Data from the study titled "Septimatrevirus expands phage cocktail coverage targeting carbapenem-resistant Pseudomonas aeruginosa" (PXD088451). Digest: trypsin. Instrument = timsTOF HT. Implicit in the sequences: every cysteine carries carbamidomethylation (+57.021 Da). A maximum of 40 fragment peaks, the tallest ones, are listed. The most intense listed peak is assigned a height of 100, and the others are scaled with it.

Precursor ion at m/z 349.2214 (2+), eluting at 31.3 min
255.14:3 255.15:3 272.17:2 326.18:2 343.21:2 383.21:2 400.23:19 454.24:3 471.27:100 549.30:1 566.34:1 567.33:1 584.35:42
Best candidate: ILAGAPR (99%)
Modifications: none
Theoretical neutral mass: 696.4283 Da
Explained intensity: 97%
Cleavages seen: 5 of 6
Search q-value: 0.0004
Protein match: Tail fiber protein (A0A6M4B7C7)
Position in protein: 354-360
Measured neutral mass: 696.428 Da
Ions assigned: 272.17: y2, 343.21: y3, 400.23: y4, 471.27: y5, 584.35: y6, 255.14: y2-NH3, 326.18: y3-NH3, 383.21: y4-NH3, 454.24: y5-NH3, 567.33: y6-NH3